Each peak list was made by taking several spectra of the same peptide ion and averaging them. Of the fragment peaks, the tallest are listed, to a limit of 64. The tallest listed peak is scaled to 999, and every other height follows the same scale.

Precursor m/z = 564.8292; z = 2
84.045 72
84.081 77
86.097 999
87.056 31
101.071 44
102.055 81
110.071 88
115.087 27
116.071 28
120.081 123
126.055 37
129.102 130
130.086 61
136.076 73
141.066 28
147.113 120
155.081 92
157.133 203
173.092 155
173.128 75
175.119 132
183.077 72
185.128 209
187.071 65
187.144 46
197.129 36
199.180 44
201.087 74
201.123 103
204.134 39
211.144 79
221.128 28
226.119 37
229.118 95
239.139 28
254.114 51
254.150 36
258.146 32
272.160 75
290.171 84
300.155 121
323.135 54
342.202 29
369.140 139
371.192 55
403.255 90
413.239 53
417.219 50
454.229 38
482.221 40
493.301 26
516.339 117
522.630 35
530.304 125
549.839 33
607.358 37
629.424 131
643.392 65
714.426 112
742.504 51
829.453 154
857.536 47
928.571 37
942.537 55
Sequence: EAADIILLE(me)K, very high, 99%
Modified residues: methylation on E9
Molecular formula: C51H89N11O17
Share of listed intensity explained: 58%
Cleavages seen: 8 of 9
Source protein: Magnesium-transporting ATPase, P-type 1 (mgtA, P0ABB8)
Taxon: Escherichia coli
Fragment annotation:
84.045 72 [E-H2O immonium]
84.081 77 [K-NH3 immonium]
86.097 999 [L/I immonium]
87.056 31 [none]
101.071 44 [none]
102.055 81 [a1]
110.071 88 [none]
115.087 27 [none]
116.071 28 [none]
120.081 123 [none]
126.055 37 [none]
129.102 130 [y1-H2O]
130.086 61 [y1-NH3]
136.076 73 [none]
141.066 28 [none]
147.113 120 [y1]
155.081 92 [none]
157.133 203 [none]
173.092 155 [a2]
173.128 75 [none]
175.119 132 [none]
183.077 72 [b2-H2O]
185.128 209 [none]
187.071 65 [internal AD]
187.144 46 [none]
197.129 36 [none]
199.180 44 [none]
201.087 74 [b2]
201.123 103 [internal DI-CO]
204.134 39 [none]
211.144 79 [none]
221.128 28 [none]
226.119 37 [none]
229.118 95 [internal DI]
239.139 28 [none]
254.114 51 [b3-H2O]
254.150 36 [none]
258.146 32 [none]
272.160 75 [y2-H2O]
290.171 84 [y2]
300.155 121 [internal ADI]
323.135 54 [none]
342.202 29 [internal DII]
369.140 139 [b4-H2O]
371.192 55 [internal AADI]
403.255 90 [y3]
413.239 53 [internal ADII]
417.219 50 [none]
454.229 38 [none]
482.221 40 [b5-H2O]
493.301 26 [none]
516.339 117 [y4]
522.630 35 [none]
530.304 125 [none]
549.839 33 [none]
607.358 37 [none]
629.424 131 [y5]
643.392 65 [none]
714.426 112 [none]
742.504 51 [y6]
829.453 154 [none]
857.536 47 [y7]
928.571 37 [y8]
942.537 55 [none]

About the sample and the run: The biological material was derived from Escherichia coli. For these spectra the fragmentation method was HCD.